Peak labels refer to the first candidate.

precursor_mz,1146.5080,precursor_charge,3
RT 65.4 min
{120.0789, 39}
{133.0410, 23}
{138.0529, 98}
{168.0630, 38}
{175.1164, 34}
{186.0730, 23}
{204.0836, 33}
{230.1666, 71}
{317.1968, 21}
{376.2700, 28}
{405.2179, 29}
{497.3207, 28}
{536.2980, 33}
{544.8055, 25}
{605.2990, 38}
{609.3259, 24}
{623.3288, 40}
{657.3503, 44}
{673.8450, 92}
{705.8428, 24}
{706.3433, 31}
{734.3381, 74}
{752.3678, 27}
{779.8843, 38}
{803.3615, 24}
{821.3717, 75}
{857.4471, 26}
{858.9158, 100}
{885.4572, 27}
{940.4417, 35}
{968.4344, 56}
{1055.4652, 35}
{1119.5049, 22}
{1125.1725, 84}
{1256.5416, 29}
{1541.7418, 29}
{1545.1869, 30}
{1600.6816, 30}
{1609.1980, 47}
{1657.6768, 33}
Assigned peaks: y1 175.1164, y11(2+) 705.8428, b1 317.1968, b4 605.2990, b5 734.3381, b6 821.3717, b7 968.4344, b8 1055.4652, b10 1256.5416, b14 1657.6768, y3-CH4SO 405.2179, y11-CH4SO(2+) 673.8450, b6-H2O 803.3615, a5 706.3433, a7 940.4417, p-CH4SO(3+) 1125.1725, imm F 120.0789, intact tag 230.1666
Candidates, best first:
#1 (+229.16)-SSSNESFSSNQSADSAPDEETLALREFM(+15.99)R 90%
Modifications: a TMT 6/10/11-plex tag on the N-terminus and oxidation on M28; Formula: C138[13C]4H222N39[15N]O57S; Monoisotopic mass: 3436.5528 Da; Explained intensity: 50%; Bonds covered: 10 of 28; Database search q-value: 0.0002; Measured neutral mass: 3436.502 Da; Residues the ladder does not order: S2-N4, S9-N10, Q11-D14, S15-D18, E19-M28

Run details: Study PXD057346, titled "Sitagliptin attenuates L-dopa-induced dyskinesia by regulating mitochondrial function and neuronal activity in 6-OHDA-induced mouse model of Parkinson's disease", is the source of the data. Organism of origin: Mus musculus. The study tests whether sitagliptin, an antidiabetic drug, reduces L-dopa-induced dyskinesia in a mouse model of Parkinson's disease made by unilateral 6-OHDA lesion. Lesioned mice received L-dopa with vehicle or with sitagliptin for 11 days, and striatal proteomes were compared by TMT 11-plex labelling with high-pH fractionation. Striatal proteins digested on S-Trap with trypsin/LysC, TMT 11-plex labelled, pooled, high-pH reversed-phase fractionated into 24 fractions; nanoLC on C18 with Orbitrap Exploris 240 plus FAIMS Pro (CV -45/-60), HCD MS/MS. The sample: run type: fraction series; material: striatum; mixed conditions: vehicle + L-dopa and sitagliptin + L-dopa; fraction: fraction 03. The digest was prepared with trypsin. Tandem mass spectra were obtained on Orbitrap Exploris 240 by means of HCD fragmentation.